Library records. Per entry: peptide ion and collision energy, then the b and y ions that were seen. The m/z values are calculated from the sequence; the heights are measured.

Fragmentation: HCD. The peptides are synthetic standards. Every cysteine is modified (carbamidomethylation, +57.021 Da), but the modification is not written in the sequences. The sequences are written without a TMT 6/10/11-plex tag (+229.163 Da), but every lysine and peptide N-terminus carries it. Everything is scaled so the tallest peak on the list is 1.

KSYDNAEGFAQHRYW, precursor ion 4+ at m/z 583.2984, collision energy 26
[
205.097: 0.050 y1
294.218: 0.020 b1²⁺
331.164: 0.150 y4²⁺
337.734: 0.020 b2²⁺
368.160: 0.050 y2
395.193: 0.060 y5²⁺
419.265: 0.040 b3²⁺
430.712: 0.170 y6²⁺
476.779: 0.170 b4²⁺
504.246: 0.060 y7²⁺
524.262: 0.150 y3
532.757: 0.390 y8²⁺
533.800: 0.230 b5²⁺
569.319: 0.470 b6²⁺
597.278: 0.030 y9²⁺
602.977: 0.070 b12³⁺
633.840: 0.430 b7²⁺
655.011: 0.130 b13³⁺
661.320: 0.320 y4
662.351: 1.000 b8²⁺
689.818: 0.030 y11²⁺
709.365: 0.040 b14³⁺
735.885: 0.360 b9²⁺
771.404: 0.170 b10²⁺
789.379: 0.210 y5
835.433: 0.070 b11²⁺
860.416: 0.140 y6
1007.485: 0.020 y7
1064.506: 0.050 y8
]

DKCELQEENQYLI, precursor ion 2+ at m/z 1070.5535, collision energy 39
[
132.102: 0.030 y1
245.186: 0.100 y2
345.197: 0.490 b1
616.839: 1.000 b6²⁺
681.360: 0.860 b7²⁺
702.455: 0.080 b2
745.882: 0.690 b8²⁺
802.903: 0.820 b9²⁺
862.486: 0.060 b3
866.932: 0.340 b10²⁺
948.464: 0.050 b11²⁺
991.528: 0.230 b4
1104.612: 0.150 b5
1232.671: 0.140 b6
1361.714: 0.080 b7
1490.756: 0.050 b8
1604.799: 0.050 b9
]

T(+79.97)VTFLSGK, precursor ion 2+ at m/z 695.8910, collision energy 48
[
376.276: 0.540 y1
411.184: 0.230 b1
433.297: 0.720 y2
520.329: 1.000 y3
633.413: 0.430 y4
780.482: 0.180 y5
881.529: 0.140 y6
980.598: 0.050 y7
]